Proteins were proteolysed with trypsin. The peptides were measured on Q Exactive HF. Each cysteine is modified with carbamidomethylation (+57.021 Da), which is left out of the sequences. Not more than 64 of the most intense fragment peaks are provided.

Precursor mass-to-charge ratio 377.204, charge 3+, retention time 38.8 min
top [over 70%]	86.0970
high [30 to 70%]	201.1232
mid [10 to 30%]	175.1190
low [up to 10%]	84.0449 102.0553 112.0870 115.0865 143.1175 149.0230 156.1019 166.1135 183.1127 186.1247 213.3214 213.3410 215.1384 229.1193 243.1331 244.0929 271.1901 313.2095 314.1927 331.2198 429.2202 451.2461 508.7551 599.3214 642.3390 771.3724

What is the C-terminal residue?
R (arginine).

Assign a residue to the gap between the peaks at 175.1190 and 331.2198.
The gap is 156.1008, which matches arginine (R), residue mass 156.1011.

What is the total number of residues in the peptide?
The peptide is 9 residues long.

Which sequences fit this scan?
IDIENVDRR
Reliability: firm, 99%

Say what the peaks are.
84.0449	Imm-E-18
86.0970	Imm-L/I
102.0553	Imm-E
112.0870	Imm-R-17
166.1135	y2^2+
175.1190	y1
201.1232	a2
215.1384	internal IE-28
229.1193	b2
243.1331	internal IE
244.0929	internal EN
313.2095	y2-18
314.1927	y2-17
331.2198	y2
429.2202	y3-17
451.2461	y7^2+
508.7551	y8^2+
771.3724	y6-17

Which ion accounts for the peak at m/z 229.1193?
m/z 229.1193: b2, the first 2 residues (ID), charge 1+.

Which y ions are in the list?
y1, y2, y7 and y8.

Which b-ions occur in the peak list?
b2.